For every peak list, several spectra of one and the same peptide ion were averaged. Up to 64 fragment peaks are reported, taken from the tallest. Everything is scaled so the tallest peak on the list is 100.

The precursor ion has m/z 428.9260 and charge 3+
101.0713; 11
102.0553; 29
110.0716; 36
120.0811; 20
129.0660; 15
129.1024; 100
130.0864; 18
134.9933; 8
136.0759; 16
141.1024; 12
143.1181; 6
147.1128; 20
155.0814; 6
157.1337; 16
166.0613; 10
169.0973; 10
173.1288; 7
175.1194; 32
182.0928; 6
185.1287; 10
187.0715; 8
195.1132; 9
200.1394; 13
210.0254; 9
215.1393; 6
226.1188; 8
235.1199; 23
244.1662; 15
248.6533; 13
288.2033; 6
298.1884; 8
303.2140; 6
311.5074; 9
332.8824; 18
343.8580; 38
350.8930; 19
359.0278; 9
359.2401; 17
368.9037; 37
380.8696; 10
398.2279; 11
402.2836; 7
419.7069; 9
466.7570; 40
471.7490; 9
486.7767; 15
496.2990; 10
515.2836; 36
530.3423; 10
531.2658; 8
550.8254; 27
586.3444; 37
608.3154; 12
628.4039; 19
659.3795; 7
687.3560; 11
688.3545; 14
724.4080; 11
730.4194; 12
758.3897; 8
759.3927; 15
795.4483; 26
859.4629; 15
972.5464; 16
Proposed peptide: IAKLEAEQVRK (prob. 99%)
Formula: C56H101N17O17
Explained intensity: 34%
Bonds covered: 10 of 10
Peak assignments:
imm(Q): 101.0713
imm(E): 102.0553
y1-18: 129.1024
y1-17: 130.0864
y1: 147.1128
a2: 157.1337
b2: 185.1287
y2: 303.2140
y3: 402.2836
y8^2: 486.7767
y4: 530.3423
y9^2: 550.8254
y10^2: 586.3444
y5: 659.3795
y6: 730.4194
y7: 859.4629
y8: 972.5464

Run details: This one is from Escherichia coli. Ions fragmented via HCD.